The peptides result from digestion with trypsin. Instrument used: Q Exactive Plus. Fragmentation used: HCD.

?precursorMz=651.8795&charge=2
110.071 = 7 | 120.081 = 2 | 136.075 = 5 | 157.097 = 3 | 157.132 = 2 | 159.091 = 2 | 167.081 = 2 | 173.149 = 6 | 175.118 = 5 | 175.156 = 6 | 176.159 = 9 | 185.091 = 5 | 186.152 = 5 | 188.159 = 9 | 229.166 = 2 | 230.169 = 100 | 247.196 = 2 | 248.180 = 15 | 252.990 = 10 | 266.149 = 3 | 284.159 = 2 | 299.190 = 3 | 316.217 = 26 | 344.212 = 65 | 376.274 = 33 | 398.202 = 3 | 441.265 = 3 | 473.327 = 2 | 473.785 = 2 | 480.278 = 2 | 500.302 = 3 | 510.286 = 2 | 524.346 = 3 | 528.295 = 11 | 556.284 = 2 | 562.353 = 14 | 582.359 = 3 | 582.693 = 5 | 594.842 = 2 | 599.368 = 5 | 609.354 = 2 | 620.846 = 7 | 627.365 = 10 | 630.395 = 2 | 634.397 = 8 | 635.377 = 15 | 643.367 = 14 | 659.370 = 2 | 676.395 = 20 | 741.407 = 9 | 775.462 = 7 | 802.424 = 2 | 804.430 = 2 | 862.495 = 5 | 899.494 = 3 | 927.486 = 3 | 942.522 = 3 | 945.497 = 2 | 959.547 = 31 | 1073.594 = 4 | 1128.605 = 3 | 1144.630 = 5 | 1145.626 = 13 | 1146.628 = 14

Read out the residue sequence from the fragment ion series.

Converting the precursor at m/z 651.8795 (2+) to neutral mass gives 1301.744 Da.

y series, C-terminal end first, starting from the mass of water plus a proton (19.018):
y1 376.274: +357.256 = K(+229.16)
y2 562.353: +186.079 = W
y3 676.395: +114.042 = N
y4 775.462: +99.067 = V
y5 862.495: +87.033 = S
y6 959.547: +97.052 = P
Between the last y ion and the whole peptide (MH+): 343.20 = N with the terminal +229.16

b fragments, read from the N-terminus, starting with one proton (1.007):
b1 344.212: +343.205 = N with the terminal +229.16
b2 441.265: +97.053 = P
b3 528.295: +87.030 = S
b4 627.365: +99.070 = V
b5 741.407: +114.042 = N
b6 927.486: +186.079 = W
(MH+ - H2O) less the final b ion: 357.26 = K(+229.16)

Matched peptide: (+229.16)-NPSVNWK(+229.16). Calculated mass: 1301.750 Da.

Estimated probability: 0.99
Peak annotations: {"157.097": "int PS-CO", "159.091": "W immonium", "167.081": "int PS-H2O", "185.091": "int PS", "230.169": "whole tag", "266.149": "int PSV-H2O", "284.159": "int PSV", "316.217": "a(1)", "344.212": "b(1)", "376.274": "y(1)", "398.202": "int PSVN", "441.265": "b(2)", "480.278": "y(6)++", "500.302": "a(3)", "510.286": "b(3)-H2O", "528.295": "b(3)", "562.353": "y(2)", "599.368": "a(4)", "609.354": "b(4)-H2O", "627.365": "b(4)", "643.367": "precursor-NH3++", "659.370": "y(3)-NH3", "676.395": "y(3)", "741.407": "b(5)", "775.462": "y(4)", "862.495": "y(5)", "899.494": "a(6)", "927.486": "b(6)", "942.522": "y(6)-NH3", "959.547": "y(6)"}